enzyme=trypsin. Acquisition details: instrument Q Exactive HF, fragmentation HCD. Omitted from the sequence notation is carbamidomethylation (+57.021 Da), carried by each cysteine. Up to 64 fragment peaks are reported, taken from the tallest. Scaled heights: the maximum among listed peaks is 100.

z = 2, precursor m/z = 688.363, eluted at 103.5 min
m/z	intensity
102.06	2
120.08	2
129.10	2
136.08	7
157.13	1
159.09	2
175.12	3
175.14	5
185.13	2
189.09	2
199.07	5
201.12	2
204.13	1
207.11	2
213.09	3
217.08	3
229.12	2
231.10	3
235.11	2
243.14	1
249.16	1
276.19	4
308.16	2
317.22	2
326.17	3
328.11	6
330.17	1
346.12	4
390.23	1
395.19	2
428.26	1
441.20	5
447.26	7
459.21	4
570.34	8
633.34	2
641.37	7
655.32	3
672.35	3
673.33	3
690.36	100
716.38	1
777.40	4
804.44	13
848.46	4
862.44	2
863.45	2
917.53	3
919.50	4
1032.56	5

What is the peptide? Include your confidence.
ETLDIYAPLANR
Reliability: secure, 99%
Runners-up: none

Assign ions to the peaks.
y(1) at 175.12; y(5) at 570.34; y(6) at 641.37; y(7) at 804.44; y(8) at 917.53; y(9) at 1032.56; b(2) at 231.10; b(4) at 459.21; b(2)-H2O at 213.09; b(3)-H2O at 326.17; b(4)-H2O at 441.20; a(1) at 102.06; internal TLD at 330.17; imm(Y) at 136.08